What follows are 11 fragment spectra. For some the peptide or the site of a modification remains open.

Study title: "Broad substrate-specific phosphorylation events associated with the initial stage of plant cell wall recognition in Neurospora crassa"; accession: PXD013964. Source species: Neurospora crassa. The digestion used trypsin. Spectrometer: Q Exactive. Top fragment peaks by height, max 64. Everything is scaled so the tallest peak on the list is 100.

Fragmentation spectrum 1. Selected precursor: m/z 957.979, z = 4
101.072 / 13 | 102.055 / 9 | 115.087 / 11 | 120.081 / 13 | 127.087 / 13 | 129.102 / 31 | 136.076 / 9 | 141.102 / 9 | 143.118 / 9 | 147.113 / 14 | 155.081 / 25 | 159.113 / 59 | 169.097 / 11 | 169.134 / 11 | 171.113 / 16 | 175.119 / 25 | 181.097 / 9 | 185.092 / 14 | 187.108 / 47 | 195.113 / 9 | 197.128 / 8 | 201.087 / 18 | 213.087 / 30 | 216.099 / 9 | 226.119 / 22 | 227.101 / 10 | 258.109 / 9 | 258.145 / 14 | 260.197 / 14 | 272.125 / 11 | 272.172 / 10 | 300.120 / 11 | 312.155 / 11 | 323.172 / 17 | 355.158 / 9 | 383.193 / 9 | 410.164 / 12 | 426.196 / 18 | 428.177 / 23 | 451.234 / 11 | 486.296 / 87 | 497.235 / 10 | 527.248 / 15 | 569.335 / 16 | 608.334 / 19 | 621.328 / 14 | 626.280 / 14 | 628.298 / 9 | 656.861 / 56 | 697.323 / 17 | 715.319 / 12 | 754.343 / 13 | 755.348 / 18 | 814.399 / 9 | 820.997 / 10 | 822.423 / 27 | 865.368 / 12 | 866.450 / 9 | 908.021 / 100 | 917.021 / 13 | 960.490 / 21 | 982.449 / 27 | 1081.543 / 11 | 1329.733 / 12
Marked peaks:
175.119  y_1+
822.423  y_8+
608.334  y_12++
656.861  y_13++
155.081  b_2+
323.172  b_4-H3PO4+
127.087  a_2+
101.072  immonium Q
Peptide: GPVS[Phospho]PAPSIQQQSKTPPVVAST[Phospho]PTPPPAKPTAPSHGR via the M+1 peak (15%); else GPVS[Phospho]PAPSIQQQSKT[Phospho]PPVVASTPTPPPAKPTAPSHGR via the M+1 peak (10%); else GPVS[Phospho]PAPSIQQQSKTPPVVAS[Phospho]TPTPPPAKPTAPSHGR via the M+1 peak (5%); else GPVS[Phospho]PAPSIQQQSKTPPVVASTPT[Phospho]PPPAKPTAPSHGR via the M+1 peak (5%); else another sequence or form (65%)
Too few site-determining ions to place the modification firmly.
Observed mass: 3827.887 Da (M+1 peak)

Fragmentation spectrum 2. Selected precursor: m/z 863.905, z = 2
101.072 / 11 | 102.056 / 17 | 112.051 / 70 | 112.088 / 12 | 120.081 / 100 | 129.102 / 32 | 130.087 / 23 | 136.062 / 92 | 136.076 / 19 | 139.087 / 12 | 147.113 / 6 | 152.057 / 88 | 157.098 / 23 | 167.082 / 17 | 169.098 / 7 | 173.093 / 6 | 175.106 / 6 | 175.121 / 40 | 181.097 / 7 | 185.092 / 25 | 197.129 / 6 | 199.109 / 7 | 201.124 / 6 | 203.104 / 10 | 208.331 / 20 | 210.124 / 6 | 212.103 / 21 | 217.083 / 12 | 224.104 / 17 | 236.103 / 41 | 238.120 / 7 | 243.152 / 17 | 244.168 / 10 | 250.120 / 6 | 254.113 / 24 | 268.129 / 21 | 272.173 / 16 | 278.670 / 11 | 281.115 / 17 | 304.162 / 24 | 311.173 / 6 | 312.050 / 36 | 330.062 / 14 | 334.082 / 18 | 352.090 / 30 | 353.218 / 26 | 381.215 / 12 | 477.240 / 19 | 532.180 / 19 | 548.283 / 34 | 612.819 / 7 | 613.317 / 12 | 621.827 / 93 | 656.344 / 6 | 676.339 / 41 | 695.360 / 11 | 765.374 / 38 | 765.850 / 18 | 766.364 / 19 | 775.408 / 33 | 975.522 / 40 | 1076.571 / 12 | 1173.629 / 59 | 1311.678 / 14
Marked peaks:
175.121  y_1+
477.240  y_4+
548.283  y_5+
676.339  y_6+
775.408  y_7+
975.522  y_9+
1076.571  y_10+
1173.629  y_11+
203.104  b_2+
621.827  y_12-H3PO4++
185.092  b_2-H2O+
175.106  a_2+
334.082  internal-PSS[Phospho]-H2O
352.090  internal-PSS[Phospho]
101.072  immonium Q
112.088  immonium R-NH3
Peptide: TTPSS[Phospho]PTISVQASTNR (95%)
Modifications: phosphorylation on S5 | Observed mass: 1725.795 Da

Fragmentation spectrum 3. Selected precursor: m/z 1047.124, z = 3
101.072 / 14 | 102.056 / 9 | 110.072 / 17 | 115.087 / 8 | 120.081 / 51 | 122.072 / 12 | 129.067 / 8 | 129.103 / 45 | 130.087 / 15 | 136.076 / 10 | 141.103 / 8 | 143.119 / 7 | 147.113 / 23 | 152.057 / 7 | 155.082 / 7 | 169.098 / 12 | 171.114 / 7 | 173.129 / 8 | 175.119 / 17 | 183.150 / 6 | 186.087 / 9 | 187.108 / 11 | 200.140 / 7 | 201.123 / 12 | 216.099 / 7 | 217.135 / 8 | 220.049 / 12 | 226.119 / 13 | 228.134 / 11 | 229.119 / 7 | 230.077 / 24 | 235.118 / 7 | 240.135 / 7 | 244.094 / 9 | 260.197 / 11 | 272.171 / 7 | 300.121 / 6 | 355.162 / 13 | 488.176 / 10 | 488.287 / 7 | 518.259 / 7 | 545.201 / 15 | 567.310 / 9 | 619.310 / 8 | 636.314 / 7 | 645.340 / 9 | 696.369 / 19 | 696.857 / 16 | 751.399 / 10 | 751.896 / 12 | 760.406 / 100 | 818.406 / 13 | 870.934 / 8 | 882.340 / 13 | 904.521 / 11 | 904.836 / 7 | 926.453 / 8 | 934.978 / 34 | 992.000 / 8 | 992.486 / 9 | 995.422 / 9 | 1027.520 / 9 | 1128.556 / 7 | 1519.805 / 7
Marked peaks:
147.113  y_1+
488.287  y_4+
904.521  y_7+
1519.805  y_13+
760.406  y_13++
934.978  y_16++
992.000  y_17++
1027.520  y_18++
1128.556  y_20++
230.077  b_2+
129.103  y_1-H2O+
130.087  y_1-NH3+
751.399  y_13-H2O++
751.896  y_13-NH3++
926.453  y_16-NH3++
101.072  internal-AG-CO
129.067  internal-AG
186.087  internal-NA
235.118  internal-PH
244.094  internal-GGE
300.121  internal-DPS
102.056  immonium E
110.072  immonium H
120.081  immonium F
136.076  immonium Y
Peptide: DNAGS[Phospho]GGEDTTANPHDPSTSSRPYRPPFK via the M+1 peak (85%); else another sequence or form (15%)
Modifications: phosphorylation on S5 | Observed mass: 3138.350 Da (M+1 peak)

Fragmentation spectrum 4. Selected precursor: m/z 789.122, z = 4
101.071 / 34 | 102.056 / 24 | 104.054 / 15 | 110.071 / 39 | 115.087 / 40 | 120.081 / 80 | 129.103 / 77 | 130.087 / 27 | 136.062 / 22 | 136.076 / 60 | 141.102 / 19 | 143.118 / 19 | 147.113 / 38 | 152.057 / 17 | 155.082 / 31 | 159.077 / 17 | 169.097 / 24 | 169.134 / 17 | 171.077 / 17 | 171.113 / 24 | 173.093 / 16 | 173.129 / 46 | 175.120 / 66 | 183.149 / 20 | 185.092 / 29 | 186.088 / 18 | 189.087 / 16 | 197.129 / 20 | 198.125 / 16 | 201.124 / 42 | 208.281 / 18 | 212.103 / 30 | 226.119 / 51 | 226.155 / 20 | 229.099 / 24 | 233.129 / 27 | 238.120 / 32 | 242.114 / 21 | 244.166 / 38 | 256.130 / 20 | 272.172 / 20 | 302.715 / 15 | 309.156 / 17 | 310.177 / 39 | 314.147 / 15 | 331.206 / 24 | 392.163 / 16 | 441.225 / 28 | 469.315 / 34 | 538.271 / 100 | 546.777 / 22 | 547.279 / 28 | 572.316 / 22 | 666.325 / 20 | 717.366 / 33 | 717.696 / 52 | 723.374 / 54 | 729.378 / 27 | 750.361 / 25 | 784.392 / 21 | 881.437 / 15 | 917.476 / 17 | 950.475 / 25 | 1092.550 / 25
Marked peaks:
147.113  y_1+
310.177  y_2+
538.271  y_4+
950.475  y_8+
159.077  b_2+
129.103  y_1-H2O+
130.087  y_1-NH3+
242.114  b_3-H2O+
314.147  internal-GQQ
392.163  internal-PMY
101.071  immonium Q
102.056  immonium E
104.054  immonium M
110.071  immonium H
136.076  immonium Y
Peptide: ASTTSQLS[Phospho]VDLEDEHGIPQIGQQVPMYK via the M+2 peak (20%); else ASTTS[Phospho]QLSVDLEDEHGIPQIGQQVPMYK via the M+2 peak (15%); else AST[Phospho]TSQLSVDLEDEHGIPQIGQQVPMYK via the M+2 peak (10%); else ASTT[Phospho]SQLSVDLEDEHGIPQIGQQVPMYK via the M+2 peak (5%); else another sequence or form (50%)
Too few site-determining ions to place the modification firmly.
Observed mass: 3152.459 Da (M+2 peak)

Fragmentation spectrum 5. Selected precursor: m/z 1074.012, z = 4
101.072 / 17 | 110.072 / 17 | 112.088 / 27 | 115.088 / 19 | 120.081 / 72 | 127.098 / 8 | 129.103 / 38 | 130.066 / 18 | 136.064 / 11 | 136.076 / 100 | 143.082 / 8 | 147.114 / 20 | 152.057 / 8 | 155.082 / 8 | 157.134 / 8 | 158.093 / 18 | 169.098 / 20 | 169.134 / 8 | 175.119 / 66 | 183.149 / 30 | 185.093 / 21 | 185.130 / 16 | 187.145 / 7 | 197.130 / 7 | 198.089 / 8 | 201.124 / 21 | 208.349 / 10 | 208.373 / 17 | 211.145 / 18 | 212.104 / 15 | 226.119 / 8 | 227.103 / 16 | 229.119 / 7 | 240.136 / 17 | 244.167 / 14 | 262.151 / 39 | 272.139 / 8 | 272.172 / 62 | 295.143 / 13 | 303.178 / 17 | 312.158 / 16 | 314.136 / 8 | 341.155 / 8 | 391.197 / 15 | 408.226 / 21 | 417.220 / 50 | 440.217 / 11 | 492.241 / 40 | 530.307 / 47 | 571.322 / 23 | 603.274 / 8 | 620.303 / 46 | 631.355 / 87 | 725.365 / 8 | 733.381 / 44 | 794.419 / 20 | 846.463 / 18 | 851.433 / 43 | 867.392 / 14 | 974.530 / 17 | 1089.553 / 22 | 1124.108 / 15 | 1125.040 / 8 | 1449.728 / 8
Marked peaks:
175.119  y_1+
262.151  y_2+
391.197  y_3+
492.241  y_4+
620.303  y_5+
733.381  y_6+
846.463  y_7+
974.530  y_8+
1089.553  y_9+
530.307  b_5+
158.093  y_1-NH3+
603.274  y_5-NH3+
312.158  internal-DPV
101.072  immonium Q
110.072  immonium H
112.088  immonium R-NH3
Peptide: KRSSAAADS[Phospho]IANSNINTTHLDPVDAAIM[Oxidation]NQDQIIQTESR via the M+1 peak (30%); else KRSSAAADSIANSNINTT[Phospho]HLDPVDAAIM[Oxidation]NQDQIIQTESR via the M+1 peak (20%); else KRSSAAADSIANS[Phospho]NINTTHLDPVDAAIM[Oxidation]NQDQIIQTESR via the M+1 peak (15%); else KRS[Phospho]SAAADSIANSNINTTHLDPVDAAIM[Oxidation]NQDQIIQTESR via the M+1 peak (10%); else another sequence or form (25%)
Too few site-determining ions to place the modification firmly.
Observed mass: 4292.019 Da (M+1 peak)

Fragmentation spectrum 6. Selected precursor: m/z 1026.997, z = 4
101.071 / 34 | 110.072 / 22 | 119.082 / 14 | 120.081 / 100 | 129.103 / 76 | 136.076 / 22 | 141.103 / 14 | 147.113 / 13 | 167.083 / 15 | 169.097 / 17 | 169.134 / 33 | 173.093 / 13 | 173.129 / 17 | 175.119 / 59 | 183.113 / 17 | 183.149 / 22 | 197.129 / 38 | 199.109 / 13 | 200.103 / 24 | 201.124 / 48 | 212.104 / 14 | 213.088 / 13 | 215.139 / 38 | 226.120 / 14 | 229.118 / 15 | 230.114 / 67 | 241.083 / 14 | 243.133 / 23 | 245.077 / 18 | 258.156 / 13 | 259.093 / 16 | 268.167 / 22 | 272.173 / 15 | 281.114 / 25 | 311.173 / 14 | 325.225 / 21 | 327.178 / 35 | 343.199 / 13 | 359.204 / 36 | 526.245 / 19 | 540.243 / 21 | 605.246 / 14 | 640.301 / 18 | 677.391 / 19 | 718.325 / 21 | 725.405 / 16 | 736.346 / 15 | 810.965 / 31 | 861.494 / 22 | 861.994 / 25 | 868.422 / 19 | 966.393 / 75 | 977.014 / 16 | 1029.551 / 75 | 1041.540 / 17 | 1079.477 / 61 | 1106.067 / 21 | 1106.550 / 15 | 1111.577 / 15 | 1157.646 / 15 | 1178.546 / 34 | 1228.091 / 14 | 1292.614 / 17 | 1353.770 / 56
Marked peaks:
175.119  y_1+
359.204  y_3+
1029.551  y_9+
1157.646  y_10+
1353.770  y_12+
677.391  y_12++
810.965  y_15++
861.494  y_16++
258.156  b_2+
736.346  b_6+
966.393  b_8+
1079.477  b_9+
540.243  b_9++
1178.546  b_10+
640.301  b_11++
327.178  b_3-H3PO4+
605.246  b_5-H2O+
718.325  b_6-H2O+
868.422  b_8-H3PO4+
141.103  internal-AP-CO
169.097  internal-AP
169.134  internal-PV-CO
173.129  internal-VT-CO
183.113  internal-VT-H2O
197.129  internal-PV
199.109  internal-PT
201.124  internal-VT
212.104  internal-TQ-H2O
215.139  internal-TI
229.118  internal-ID
230.114  internal-TQ
241.083  internal-EE-H2O
243.133  internal-LE
245.077  internal-ED
259.093  internal-EE
268.167  internal-PVA
311.173  internal-NVP
325.225  internal-PVK
343.199  internal-TQL
101.071  immonium Q
120.081  immonium F
861.994  y_16++ isotope
Peptide: RTS[Phospho]PTIDDIVTQLEDEEEDDTPVAPVKPVFNNVPSR via the M+2 peak (85%); else another sequence or form (15%)
Modifications: phosphorylation on S3 | Observed mass: 4103.959 Da (M+2 peak)

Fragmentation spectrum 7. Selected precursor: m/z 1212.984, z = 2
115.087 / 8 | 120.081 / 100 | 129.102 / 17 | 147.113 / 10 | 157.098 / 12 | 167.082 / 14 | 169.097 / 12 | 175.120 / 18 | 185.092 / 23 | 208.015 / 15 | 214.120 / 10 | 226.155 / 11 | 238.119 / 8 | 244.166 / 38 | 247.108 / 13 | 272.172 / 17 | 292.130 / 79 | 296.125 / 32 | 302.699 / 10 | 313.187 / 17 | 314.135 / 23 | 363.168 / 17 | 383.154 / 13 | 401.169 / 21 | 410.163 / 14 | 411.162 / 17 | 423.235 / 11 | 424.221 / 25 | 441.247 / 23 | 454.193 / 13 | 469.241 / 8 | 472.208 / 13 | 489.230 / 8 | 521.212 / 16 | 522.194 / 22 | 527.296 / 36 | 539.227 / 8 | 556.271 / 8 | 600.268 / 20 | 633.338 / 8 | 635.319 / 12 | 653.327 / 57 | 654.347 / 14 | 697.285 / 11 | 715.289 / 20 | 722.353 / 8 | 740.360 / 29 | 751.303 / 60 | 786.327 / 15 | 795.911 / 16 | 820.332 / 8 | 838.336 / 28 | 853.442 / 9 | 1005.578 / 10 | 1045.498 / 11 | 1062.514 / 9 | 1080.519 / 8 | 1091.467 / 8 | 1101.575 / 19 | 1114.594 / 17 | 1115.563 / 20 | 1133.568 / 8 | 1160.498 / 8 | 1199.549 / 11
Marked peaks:
147.113  y_1+
244.166  y_2+
411.162  y_3+
539.227  y_4+
751.303  y_6+
838.336  y_7+
292.130  b_3+
363.168  b_4+
129.102  y_1-H2O+
226.155  y_2-H2O+
313.187  y_3-H3PO4+
441.247  y_4-H3PO4+
521.212  y_4-H2O+
522.194  y_4-NH3+
556.271  y_5-H3PO4+
653.327  y_6-H3PO4+
740.360  y_7-H3PO4+
820.332  y_7-H2O+
853.442  y_8-H3PO4+
157.098  internal-PS-CO
167.082  internal-PS-H2O
169.097  internal-AP
185.092  internal-PS
296.125  internal-PSE-H2O
314.135  internal-PSE
401.169  internal-PSES
472.208  internal-PSESA
600.268  internal-PSESAQ
120.081  immonium F
Peptide: SGFAPSESAQDASS[Phospho]ALSPDQS[Phospho]PK via the M+1 peak (55%); else SGFAPSESAQDAS[Phospho]SALSPDQS[Phospho]PK via the M+1 peak (25%); else SGFAPSES[Phospho]AQDASSALSPDQS[Phospho]PK via the M+1 peak (5%); else SGFAPS[Phospho]ESAQDASSALSPDQS[Phospho]PK via the M+1 peak (5%)
Too few site-determining ions to place the modification firmly.
Observed mass: 2423.953 Da (M+1 peak)

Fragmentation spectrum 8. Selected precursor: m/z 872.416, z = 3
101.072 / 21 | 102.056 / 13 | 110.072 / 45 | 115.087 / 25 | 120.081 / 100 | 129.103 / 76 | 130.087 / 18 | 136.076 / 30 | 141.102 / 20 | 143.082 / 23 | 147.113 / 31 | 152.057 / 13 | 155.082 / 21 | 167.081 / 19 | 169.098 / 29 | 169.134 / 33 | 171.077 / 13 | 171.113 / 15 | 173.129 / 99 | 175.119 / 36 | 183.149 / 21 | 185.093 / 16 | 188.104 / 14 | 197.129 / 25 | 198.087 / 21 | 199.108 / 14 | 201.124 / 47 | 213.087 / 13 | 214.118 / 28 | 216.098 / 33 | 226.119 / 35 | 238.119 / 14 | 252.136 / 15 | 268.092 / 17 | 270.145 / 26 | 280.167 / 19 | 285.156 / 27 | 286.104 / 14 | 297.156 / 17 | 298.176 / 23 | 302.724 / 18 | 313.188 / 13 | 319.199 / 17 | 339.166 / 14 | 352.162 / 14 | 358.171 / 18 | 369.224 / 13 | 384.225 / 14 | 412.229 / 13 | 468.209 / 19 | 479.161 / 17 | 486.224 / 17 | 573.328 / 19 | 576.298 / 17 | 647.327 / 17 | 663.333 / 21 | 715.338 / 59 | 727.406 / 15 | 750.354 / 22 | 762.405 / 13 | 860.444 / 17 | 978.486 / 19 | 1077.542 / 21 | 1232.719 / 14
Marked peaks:
147.113  y_1+
319.199  y_3+
576.298  y_6+
663.333  y_7+
762.405  y_8+
978.486  y_10+
1077.542  y_11+
201.124  b_2+
129.103  y_1-H2O+
130.087  y_1-NH3+
270.145  b_3-H2O+
486.224  b_5-H2O+
173.129  a_2+
198.087  internal-SGA-H2O
216.098  internal-SGA
102.056  immonium E
110.072  immonium H
Peptide: SLSSELSSALGSHT[Phospho]VVTDVSGAETAK via the M+2 peak (20%); else SLSSELSSALGS[Phospho]HTVVTDVSGAETAK via the M+2 peak (20%); else SLS[Phospho]SELSSALGSHTVVTDVSGAETAK via the M+2 peak (15%); else SLSS[Phospho]ELSSALGSHTVVTDVSGAETAK via the M+2 peak (15%); else another sequence or form (30%)
Too few site-determining ions to place the modification firmly.
Observed mass: 2614.226 Da (M+2 peak)

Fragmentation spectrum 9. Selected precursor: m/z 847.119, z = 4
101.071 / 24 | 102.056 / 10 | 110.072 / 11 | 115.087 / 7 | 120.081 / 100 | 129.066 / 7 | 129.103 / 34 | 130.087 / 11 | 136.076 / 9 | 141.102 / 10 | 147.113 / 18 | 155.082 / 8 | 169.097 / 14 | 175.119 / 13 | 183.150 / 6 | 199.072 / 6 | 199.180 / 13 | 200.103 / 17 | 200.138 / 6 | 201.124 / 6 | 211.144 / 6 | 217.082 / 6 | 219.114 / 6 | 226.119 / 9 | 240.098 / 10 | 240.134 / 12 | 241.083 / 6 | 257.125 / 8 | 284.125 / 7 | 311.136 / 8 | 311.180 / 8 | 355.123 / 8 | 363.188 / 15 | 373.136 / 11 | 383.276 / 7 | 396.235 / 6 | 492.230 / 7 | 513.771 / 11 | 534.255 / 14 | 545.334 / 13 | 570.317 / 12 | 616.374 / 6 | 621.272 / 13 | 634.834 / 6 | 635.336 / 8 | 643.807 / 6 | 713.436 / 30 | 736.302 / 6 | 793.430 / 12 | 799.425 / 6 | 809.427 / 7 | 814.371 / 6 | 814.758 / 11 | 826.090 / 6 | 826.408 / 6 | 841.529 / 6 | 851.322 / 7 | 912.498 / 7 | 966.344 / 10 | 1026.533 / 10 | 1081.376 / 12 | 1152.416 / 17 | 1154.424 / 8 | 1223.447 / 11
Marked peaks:
147.113  y_1+
363.188  y_3+
492.230  y_4+
621.272  y_5+
311.136  y_5++
736.302  y_6+
851.322  y_7+
966.344  y_8+
1081.376  y_9+
1152.416  y_10+
1223.447  y_11+
383.276  b_3+
129.103  y_1-H2O+
130.087  y_1-NH3+
912.498  b_8-H3PO4+
1026.533  b_9-H3PO4+
513.771  b_9-H3PO4++
570.317  b_10-H3PO4++
634.834  b_11-H3PO4++
199.180  a_2+
199.072  internal-ES-H2O
200.103  internal-AQ
217.082  internal-ES
219.114  internal-FA
257.125  internal-QQ
373.136  internal-AADD
101.071  immonium Q
102.056  immonium E
120.081  immonium F
136.076  immonium Y
635.336  b_11-H3PO4++ isotope
Peptide: LIRYPS[Phospho]AENLESSFFAQQAADDDDEESEK via the M+1 peak (99%)
Modifications: phosphorylation on S6 | Observed mass: 3384.447 Da (M+1 peak)

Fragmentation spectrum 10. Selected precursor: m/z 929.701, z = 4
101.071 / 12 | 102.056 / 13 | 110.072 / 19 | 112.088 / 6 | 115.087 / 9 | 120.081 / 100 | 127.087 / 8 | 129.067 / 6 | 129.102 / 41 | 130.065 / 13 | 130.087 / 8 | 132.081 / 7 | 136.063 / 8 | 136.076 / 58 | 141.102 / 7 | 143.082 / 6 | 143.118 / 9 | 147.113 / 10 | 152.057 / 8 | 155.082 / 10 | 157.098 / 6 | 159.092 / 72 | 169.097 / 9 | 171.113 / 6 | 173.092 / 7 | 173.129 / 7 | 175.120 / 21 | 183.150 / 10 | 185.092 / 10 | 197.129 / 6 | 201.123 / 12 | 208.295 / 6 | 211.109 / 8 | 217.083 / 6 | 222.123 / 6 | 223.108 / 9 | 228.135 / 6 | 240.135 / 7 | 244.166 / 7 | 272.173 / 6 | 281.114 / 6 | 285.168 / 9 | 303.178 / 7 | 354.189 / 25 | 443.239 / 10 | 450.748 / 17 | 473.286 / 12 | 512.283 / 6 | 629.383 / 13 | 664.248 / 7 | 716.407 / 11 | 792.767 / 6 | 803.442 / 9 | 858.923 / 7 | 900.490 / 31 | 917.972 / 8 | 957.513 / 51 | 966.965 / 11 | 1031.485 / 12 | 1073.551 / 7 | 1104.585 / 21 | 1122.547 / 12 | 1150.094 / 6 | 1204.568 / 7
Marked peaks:
175.120  y_1+
303.178  y_2+
473.286  y_4+
629.383  y_6+
716.407  y_7+
803.442  y_8+
900.490  y_9+
450.748  y_9++
957.513  y_10+
1104.585  y_11+
285.168  b_2+
664.248  b_5+
858.923  b_15++
966.965  b_17++
1031.485  b_18++
354.189  b_3-H3PO4+
917.972  b_17-H3PO4++
1122.547  b_20-H2O++
1204.568  b_21-NH3++
127.087  internal-GP-CO
129.102  internal-GV-CO
143.118  internal-GL-CO
155.082  internal-GP
157.098  internal-GV
171.113  internal-GL
173.129  internal-LS-CO
185.092  internal-PS
201.123  internal-LS
217.083  internal-TD
101.071  immonium Q
102.056  immonium E
112.088  immonium R-NH3
120.081  immonium F
136.076  immonium Y
159.092  immonium W
Peptide: RQS[Phospho]PDLSSSLVRPNVTDEISYWFGPSSGVGLQR via the M+1 peak (90%)
Modifications: phosphorylation on S3 | Observed mass: 3714.775 Da (M+1 peak)

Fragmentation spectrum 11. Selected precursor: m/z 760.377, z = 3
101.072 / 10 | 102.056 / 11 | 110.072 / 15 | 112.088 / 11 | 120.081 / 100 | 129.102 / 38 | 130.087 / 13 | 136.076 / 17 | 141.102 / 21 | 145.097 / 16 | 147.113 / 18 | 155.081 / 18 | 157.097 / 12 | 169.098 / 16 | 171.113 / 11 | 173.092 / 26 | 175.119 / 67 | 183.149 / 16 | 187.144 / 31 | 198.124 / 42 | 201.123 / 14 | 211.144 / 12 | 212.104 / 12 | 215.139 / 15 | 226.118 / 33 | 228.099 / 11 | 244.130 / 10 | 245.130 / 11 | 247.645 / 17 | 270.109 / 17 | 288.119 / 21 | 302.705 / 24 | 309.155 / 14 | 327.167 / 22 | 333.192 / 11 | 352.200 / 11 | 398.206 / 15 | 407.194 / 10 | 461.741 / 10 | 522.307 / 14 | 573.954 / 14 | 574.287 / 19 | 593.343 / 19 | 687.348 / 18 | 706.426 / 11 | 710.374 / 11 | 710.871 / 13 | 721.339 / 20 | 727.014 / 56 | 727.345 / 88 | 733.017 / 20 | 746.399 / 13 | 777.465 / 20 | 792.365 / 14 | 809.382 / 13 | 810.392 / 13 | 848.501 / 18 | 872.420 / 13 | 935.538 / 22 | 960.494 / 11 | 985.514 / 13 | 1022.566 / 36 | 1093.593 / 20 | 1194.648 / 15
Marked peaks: -
Peptide: no reliable match
Observed mass: 2278.109 Da